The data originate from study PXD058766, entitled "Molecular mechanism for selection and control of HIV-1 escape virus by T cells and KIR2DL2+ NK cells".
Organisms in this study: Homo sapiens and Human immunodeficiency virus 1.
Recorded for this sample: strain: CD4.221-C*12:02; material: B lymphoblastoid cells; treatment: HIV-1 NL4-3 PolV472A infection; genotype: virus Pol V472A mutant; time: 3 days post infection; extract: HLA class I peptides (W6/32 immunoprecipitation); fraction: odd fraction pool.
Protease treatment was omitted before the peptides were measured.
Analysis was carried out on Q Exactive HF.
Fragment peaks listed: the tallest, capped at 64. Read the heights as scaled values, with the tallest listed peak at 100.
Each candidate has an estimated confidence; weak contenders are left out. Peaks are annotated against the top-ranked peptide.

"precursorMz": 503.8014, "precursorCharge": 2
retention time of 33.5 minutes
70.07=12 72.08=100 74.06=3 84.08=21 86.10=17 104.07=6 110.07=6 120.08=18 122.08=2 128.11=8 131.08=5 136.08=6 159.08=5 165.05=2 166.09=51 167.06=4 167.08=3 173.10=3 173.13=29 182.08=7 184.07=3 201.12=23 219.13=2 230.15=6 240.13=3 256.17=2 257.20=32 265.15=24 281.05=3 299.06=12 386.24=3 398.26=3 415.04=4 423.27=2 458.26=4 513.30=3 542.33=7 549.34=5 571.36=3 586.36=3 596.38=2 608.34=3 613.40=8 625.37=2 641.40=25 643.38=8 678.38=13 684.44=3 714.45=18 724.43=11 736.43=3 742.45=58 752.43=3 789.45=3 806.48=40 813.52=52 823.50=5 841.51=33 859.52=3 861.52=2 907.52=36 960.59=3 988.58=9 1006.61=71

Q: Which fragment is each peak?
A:
  72.08 immonium V
  74.06 immonium T
  84.08 immonium K-NH3
  120.08 immonium F
  166.09 y1
  173.13 a2
  201.12 b2
  230.15 int. TK
  256.17 int. GVV
  265.15 y2
  386.24 int. KEK
  458.26 b4
  549.34 y5
  586.36 b5
  625.37 b6-H2O
  643.38 b6
  678.38 y6
  714.45 a7
  724.43 b7-H2O
  742.45 b7
  789.45 y7-NH3
  806.48 y7
  813.52 a8
  823.50 b8-H2O
  841.51 b8
  907.52 y8

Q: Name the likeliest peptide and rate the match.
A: VTKEKGVVF
Match confidence: 99%

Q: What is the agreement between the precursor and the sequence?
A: The computed m/z is 503.8002; the error is therefore +2.3 ppm.